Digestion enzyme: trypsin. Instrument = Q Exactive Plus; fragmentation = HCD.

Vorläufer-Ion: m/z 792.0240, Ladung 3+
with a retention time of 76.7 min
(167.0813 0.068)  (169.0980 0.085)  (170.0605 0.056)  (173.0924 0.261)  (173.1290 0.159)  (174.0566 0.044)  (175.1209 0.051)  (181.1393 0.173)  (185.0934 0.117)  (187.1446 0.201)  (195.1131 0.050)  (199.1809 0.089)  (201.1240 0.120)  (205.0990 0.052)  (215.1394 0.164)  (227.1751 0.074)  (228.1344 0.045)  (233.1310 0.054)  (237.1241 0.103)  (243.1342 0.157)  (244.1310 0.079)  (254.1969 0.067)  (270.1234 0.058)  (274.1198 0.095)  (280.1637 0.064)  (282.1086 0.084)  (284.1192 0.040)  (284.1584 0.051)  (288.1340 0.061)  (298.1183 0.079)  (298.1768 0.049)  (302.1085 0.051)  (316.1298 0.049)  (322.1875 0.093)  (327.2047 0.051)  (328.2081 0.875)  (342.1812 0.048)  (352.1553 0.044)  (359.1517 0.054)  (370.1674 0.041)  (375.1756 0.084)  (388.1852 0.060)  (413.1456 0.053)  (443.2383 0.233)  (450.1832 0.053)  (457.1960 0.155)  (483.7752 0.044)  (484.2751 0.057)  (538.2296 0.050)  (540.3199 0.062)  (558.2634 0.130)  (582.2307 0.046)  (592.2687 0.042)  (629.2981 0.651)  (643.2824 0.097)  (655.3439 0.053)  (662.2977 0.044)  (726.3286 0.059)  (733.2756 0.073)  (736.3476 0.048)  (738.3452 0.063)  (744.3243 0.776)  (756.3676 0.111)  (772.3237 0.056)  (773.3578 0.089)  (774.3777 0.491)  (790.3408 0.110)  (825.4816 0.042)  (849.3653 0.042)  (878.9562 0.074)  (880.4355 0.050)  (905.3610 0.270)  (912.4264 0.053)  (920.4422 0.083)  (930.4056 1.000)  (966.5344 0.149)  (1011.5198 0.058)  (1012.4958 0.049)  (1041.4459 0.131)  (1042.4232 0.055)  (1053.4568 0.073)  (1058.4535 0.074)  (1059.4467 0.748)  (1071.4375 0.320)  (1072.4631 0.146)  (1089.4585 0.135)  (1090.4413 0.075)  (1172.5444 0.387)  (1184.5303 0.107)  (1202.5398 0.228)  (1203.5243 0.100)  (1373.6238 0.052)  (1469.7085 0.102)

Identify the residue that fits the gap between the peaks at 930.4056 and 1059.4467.
The gap equals 129.0411 and corresponds to glutamate (E), which has a residue mass of 129.0426.

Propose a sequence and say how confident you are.
TAAGSSWEDPSLLEWDADDFR[Label:13C(6)]
Estimated probability: 0.99

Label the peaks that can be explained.
167.0813,internal PS-18
173.0924,b2
173.1290,internal SL-28
181.1393,y1
185.0934,internal PS
199.1809,internal LL-28
201.1240,internal SL
215.1394,internal LE-28
227.1751,internal LL
243.1342,internal LE
244.1310,b3
274.1198,internal SW
288.1340,internal WE-28
298.1183,internal WE-18
298.1768,internal PSL
316.1298,internal WE
328.2081,y2
370.1674,b5-18
388.1852,b5
443.2383,y3
558.2634,y4
629.2981,y5
643.2824,b7-18
726.3286,y6-18
744.3243,y6
772.3237,b8-18
790.3408,b8
905.3610,b9
930.4056,y7
1041.4459,y8-18
1042.4232,y8-17
1059.4467,y8
1071.4375,b11-18
1089.4585,b11
1172.5444,y9
1184.5303,b12-18
1202.5398,b12
1469.7085,y12

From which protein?
RNA-binding protein 42 (RBM42, Q9BTD8), residues 362 to 382.

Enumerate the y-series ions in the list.
y1, y2, y3, y4, y5, y6, y7, y8, y9 and y12.